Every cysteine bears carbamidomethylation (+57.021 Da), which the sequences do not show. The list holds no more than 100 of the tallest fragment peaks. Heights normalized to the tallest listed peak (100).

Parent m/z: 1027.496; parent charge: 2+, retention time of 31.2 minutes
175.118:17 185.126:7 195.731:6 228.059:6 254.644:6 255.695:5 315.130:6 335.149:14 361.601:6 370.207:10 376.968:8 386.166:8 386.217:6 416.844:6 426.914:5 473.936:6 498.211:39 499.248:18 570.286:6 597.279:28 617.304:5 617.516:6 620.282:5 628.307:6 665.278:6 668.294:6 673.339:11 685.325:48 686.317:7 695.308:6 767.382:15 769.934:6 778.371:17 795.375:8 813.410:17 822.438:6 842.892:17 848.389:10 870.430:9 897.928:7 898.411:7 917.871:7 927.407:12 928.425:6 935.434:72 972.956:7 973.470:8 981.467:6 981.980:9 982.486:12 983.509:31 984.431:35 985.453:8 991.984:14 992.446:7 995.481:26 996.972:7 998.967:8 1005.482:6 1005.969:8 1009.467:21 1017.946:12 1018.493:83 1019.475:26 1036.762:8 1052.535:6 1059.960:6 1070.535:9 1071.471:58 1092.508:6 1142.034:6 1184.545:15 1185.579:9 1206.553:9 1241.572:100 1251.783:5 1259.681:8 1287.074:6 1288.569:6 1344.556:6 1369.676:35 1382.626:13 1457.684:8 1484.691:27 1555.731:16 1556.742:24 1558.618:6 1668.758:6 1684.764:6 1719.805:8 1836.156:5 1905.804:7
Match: ALGQEADKGLSGCGIVYCR
Confidence: 99%
Theoretical neutral mass: 2052.9721 Da
Cleavages seen: 16 of 18
Precursor neutral mass: 2052.977 Da
Residues whose order the peaks leave open: G3-Q4, G14-I15
Marked peaks: 175.118 = y1 | 185.126 = b2 | 315.130 = internal-GQE | 335.149 = y2 | 370.207 = b4 | 386.166 = internal-GQEA | 498.211 = y3 | 499.248 = b5 | 570.286 = b6 | 597.279 = y4 | 668.294 = b7-NH3 | 685.325 = b7 | 767.382 = y6 | 778.371 = y14^2+ | 813.410 = b8 | 842.892 = y15^2+ | 870.430 = b9 | 897.928 = y16-H2O^2+ | 898.411 = y16-NH3^2+ | 927.407 = y7 | 935.434 = y17^2+ | 983.509 = b10 | 984.431 = y8 | 991.984 = y18^2+ | 1018.493 = parent-H2O^2+ | 1052.535 = b11-H2O | 1070.535 = b11 | 1071.471 = y9 | 1184.545 = y10 | 1241.572 = y11 | 1369.676 = y12 | 1457.684 = b15 | 1484.691 = y13 | 1555.731 = y14 | 1556.742 = y14 M+1 | 1684.764 = y15 | 1719.805 = b17

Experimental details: Experimental condition: run type: standard. MS2 fragmentation method: HCD. The peptides are synthetic standards.